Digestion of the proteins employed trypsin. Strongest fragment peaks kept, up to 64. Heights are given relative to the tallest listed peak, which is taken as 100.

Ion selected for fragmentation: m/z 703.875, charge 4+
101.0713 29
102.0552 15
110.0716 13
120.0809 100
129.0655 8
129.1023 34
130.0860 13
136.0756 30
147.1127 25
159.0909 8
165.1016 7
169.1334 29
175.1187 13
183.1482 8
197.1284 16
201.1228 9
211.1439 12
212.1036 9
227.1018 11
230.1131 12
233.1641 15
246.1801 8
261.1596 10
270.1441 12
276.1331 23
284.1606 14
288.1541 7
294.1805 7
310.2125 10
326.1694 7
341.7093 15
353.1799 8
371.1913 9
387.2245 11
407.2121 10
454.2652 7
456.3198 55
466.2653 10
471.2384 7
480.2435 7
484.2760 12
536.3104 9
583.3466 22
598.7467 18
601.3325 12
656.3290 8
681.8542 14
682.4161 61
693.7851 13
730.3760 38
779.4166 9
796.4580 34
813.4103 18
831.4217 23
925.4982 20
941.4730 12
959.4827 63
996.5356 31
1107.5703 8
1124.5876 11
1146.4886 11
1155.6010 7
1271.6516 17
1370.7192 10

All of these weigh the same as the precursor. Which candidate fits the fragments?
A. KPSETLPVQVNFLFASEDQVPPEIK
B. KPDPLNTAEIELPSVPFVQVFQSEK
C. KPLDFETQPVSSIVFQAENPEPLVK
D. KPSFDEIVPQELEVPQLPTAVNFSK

Option C. The matched b and y ions number 5 for A, 1 for B, 18 for C and 2 for D.

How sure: secure
Fragment annotation: 147.1127 -> y1; 246.1801 -> y2; 456.3198 -> y4; 682.4161 -> y6; 341.7093 -> y6^2; 796.4580 -> y7; 925.4982 -> y8; 996.5356 -> y9; 1124.5876 -> y10; 1271.6516 -> y11; 1370.7192 -> y12; 454.2652 -> b4; 601.3325 -> b5; 730.3760 -> b6; 831.4217 -> b7; 959.4827 -> b8; 480.2435 -> b8^2; 1155.6010 -> b10; 129.1023 -> y1-H2O; 130.0860 -> y1-NH3; 1107.5703 -> y10-NH3; 813.4103 -> b7-H2O; 407.2121 -> b7-H2O^2; 941.4730 -> b8-H2O; 471.2384 -> b8-H2O^2; 656.3290 -> b12-H2O^2; 169.1334 -> int(PV-CO); 183.1482 -> int(PL-CO); 197.1284 -> int(PV); 201.1228 -> int(SI); 211.1439 -> int(PL); 212.1036 -> int(NP); 227.1018 -> int(PE); 230.1131 -> int(TQ); 270.1441 -> int(SSI-H2O); 276.1331 -> int(FQ); 284.1606 -> int(PVS); 288.1541 -> int(SSI); 310.2125 -> int(PLV); 326.1694 -> int(PLD); 371.1913 -> int(PVSS); 387.2245 -> int(VSSI); 484.2760 -> int(PVSSI); 536.3104 -> int(PEPLV); 583.3466 -> int(PVSSIV); 101.0713 -> Imm-Q; 102.0552 -> Imm-E; 120.0809 -> Imm-F